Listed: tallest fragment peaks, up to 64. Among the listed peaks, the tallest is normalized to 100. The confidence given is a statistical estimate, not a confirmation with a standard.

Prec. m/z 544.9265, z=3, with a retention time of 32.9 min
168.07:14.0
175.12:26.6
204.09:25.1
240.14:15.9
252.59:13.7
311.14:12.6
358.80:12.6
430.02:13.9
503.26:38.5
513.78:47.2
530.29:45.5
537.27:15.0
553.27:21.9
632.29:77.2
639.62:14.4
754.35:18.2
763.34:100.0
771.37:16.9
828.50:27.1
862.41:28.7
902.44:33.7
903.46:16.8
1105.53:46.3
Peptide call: QKEQEQVMEAQER
Chance of being right: 90%
Other candidates: none
Modified residues: none
Theoretical neutral mass: 1631.7573 Da
Matched intensity: 45%
Bond coverage: 5 of 12
Protein match: Guanylate-binding protein 3 (Gbp3, Q61107)
Residues: 503-515
Taxon: Mus musculus
Observed mass: 1631.758 Da
Order not fixed by the main ion series: Q1-Q6, A10-E12
Peak assignments:
mz,ion
175.12,y1
503.26,y4
632.29,y5
763.34,y6
862.41,y7
771.37,b6
240.14,b2-NH3

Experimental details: Origin (species): Mus musculus. The digestion used trypsin. The peptide ions were fragmented by HCD; the mass spectrometer was Orbitrap Exploris 480.